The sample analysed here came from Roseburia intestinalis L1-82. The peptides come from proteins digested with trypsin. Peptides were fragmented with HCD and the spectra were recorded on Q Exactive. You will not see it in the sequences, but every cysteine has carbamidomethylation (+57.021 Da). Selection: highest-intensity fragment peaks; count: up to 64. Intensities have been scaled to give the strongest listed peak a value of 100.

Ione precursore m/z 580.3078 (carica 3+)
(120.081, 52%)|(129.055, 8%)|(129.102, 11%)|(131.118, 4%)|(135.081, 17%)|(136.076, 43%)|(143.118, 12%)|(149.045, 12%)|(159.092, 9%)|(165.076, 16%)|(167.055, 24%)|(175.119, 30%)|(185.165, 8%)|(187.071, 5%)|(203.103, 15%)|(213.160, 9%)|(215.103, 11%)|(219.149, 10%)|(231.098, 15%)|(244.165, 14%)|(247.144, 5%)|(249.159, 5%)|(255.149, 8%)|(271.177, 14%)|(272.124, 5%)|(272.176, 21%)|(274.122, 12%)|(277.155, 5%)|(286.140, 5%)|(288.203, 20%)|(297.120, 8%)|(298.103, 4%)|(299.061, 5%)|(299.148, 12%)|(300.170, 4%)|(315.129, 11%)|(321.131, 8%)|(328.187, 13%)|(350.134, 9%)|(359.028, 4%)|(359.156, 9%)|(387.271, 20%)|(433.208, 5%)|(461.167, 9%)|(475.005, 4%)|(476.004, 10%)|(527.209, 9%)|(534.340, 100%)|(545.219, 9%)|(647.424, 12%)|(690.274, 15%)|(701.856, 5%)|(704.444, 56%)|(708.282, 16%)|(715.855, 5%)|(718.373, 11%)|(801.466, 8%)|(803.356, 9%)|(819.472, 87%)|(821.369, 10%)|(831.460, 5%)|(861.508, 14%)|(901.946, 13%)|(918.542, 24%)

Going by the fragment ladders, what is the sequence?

The neutral mass calculated from the precursor m/z 580.3078 and charge 3+ is 1737.902 Da.

y ladder, read from the C-terminal end, beginning with water plus a proton (19.018):
y1 175.119: +156.101 = R
y2 288.203: +113.084 = L/I
y3 387.271: +99.068 = V
y4 534.340: +147.069 = F
y5 647.424: +113.084 = L/I
y6 704.444: +57.020 = G
y7 819.472: +115.028 = D
y8 918.542: +99.070 = V
Beyond the last y ion, up to the whole peptide (MH+): 820.37 = an open gap

From the N-terminus, the b series, with one proton (1.007) as its origin:
b2 231.098: +230.091 = a gap (could be E + T, or M + V, in either order)
b3 359.156: +128.058 = Q
b? 545.219: +186.063 = a gap (could be W, or A + D, or E + G, in either order)
b? 708.282: +163.063 = Y
b? 821.369: +113.087 = L/I

These steps get as far as <gap 230.091>Q<gap 186.063>YLVDGLFVLR, leaving the gaps open. I and L are not distinguished.

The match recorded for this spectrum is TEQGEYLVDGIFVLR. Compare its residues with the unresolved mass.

230.091: TE, 230.090 by calculation
186.063: GE, 186.064 by calculation
Its calculated mass is 1737.894 Da, and the precursor gives 1737.902.

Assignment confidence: 99%
Ions assigned:
  120.081 imm(F)
  136.076 imm(Y)
  175.119 y1
  185.165 int(LV-CO)
  187.071 int(GE)
  203.103 a2
  213.160 int(LV)
  215.103 int(VD)
  219.149 int(FV-CO)
  231.098 b2
  247.144 int(FV)
  249.159 int(YL-CO)
  271.177 y2-NH3
  272.124 int(VDG)
  277.155 int(YL)
  286.140 int(DGI)
  288.203 y2
  297.120 int(EQG-H2O)
  315.129 int(EQG)
  328.187 int(LVD)
  350.134 int(GEY)
  359.156 b3
  387.271 y3
  433.208 int(DGIF)
  527.209 b5-H2O
  534.340 y4
  545.219 b5
  647.424 y5
  690.274 b6-H2O
  704.444 y6
  708.282 b6
  801.466 y7-H2O
  803.356 b7-H2O
  819.472 y7
  821.369 b7
  918.542 y8